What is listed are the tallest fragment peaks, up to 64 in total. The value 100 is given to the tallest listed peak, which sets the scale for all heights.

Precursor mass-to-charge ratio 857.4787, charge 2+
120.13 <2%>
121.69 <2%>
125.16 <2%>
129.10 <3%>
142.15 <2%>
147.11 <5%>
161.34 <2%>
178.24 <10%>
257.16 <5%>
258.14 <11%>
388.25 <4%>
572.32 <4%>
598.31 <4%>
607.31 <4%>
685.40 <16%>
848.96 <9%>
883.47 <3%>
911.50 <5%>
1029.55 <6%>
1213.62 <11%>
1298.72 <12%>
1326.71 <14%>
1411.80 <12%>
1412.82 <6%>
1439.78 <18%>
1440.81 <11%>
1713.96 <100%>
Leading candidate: STINRIPETNSLLQK
Posterior probability: 99%
Molecular formula: C73H128N22O25 | Mass error: +0.4 ppm | Bond coverage: 8 of 14 | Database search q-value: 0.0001 | Observed mass: 1712.943 Da | Residues the ladder does not order: S1-N4, P7-E8, T9-S11
Assignments:
* 129.10 = y1-H2O
* 147.11 = y1
* 257.16 = y2-H2O
* 258.14 = y2-NH3
* 388.25 = y3
* 572.32 = b5
* 598.31 = b11-H2O 2+
* 607.31 = b11 2+
* 685.40 = b6
* 848.96 = prec-NH3 2+
* 911.50 = b8
* 1029.55 = y9
* 1213.62 = b11
* 1298.72 = y11
* 1326.71 = b12
* 1411.80 = a13
* 1439.78 = b13
* 1713.96 = prec

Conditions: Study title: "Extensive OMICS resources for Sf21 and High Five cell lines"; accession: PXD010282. The study covers Spodoptera frugiperda and Trichoplusia ni. Recorded for this sample: strain: High Five; material: cells; extract: tryptic peptides, high pH reversed-phase prefractionated; method: MaxQuant Andromeda peak list, HCD FTMS. Digest: trypsin. Fragment m/z values are singly charged equivalents where a charge could be assigned, and as recorded otherwise.